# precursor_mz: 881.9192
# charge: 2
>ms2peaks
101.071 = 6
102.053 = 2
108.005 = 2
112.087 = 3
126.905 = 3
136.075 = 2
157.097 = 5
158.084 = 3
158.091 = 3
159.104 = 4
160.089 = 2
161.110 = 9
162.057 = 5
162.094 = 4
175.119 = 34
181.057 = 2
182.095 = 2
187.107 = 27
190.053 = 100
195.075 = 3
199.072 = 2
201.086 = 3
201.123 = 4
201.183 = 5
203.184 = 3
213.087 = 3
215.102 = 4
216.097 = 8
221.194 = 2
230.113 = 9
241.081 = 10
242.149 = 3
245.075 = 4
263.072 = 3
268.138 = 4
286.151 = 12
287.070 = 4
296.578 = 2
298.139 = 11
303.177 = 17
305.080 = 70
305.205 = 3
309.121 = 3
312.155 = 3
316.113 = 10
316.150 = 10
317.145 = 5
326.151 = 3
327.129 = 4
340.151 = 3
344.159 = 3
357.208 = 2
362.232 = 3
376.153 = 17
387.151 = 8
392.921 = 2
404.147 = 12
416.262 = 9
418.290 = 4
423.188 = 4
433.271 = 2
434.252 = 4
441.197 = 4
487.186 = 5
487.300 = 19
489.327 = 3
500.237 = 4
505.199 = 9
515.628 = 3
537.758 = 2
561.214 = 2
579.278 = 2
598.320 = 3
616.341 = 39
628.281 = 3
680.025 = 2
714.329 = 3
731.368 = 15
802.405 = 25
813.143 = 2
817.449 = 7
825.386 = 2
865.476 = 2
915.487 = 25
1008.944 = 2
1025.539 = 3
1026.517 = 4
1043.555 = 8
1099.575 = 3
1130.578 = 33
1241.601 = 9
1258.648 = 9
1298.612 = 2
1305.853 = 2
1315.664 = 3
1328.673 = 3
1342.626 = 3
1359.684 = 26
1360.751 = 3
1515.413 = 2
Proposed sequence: [+42.0106]-M[+15.9949]DVTQSQLADEAIQR (99%)
Elemental formula: C71H119N21O29S; Theoretical neutral mass: 1761.8203 Da; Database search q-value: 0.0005; From protein: K Homology domain-containing protein (PHATRDRAFT_44729, B7FVF4); Order taken from the database: none
Peak labels: y(1) +R 175.119; y(2) +Q 303.177; y(3) +I 416.262; y(4) +A 487.300; y(5) +E 616.341; y(6) +D 731.368; y(7) +A 802.405; y(8) +L 915.487; y(9) +Q 1043.555; y(10) +S 1130.578; y(11) +Q 1258.648; y(12) +T 1359.684; b(1) +[+42.0106]-M[+15.9949] 190.053; b(2) +D 305.080; b(3) +V 404.147; b(4) +T 505.199; y(1)-NH3 158.091; y(2)-NH3 286.151; y(9)-H2O 1025.539; y(9)-NH3 1026.517; y(11)-NH3 1241.601; b(2)-CH4SO 241.081; b(2)-H2O 287.070; b(3)-CH4SO 340.151; b(4)-CH4SO 441.197; b(4)-H2O 487.186; a(1) 162.057; a(3) 376.153; internal-DV-CO 187.107; internal-EA 201.086; internal-VT 201.123; internal-DV 215.102; internal-QS 216.097; internal-TQ 230.113; internal-QL 242.149; internal-DE 245.075; internal-DVT-H2O 298.139; internal-ADE 316.113; internal-DVT 316.150; internal-TQS 317.145; internal-QSQ 344.159; internal-ADEA 387.151; Imm-Q 101.071; Imm-R-NH3 112.087

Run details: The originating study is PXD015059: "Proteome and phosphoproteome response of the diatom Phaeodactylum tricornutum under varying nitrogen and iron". The specimen is from Phaeodactylum tricornutum. The sample: material: cells. The proteins had been digested by trypsin. The measurements were made on LTQ Orbitrap Velos.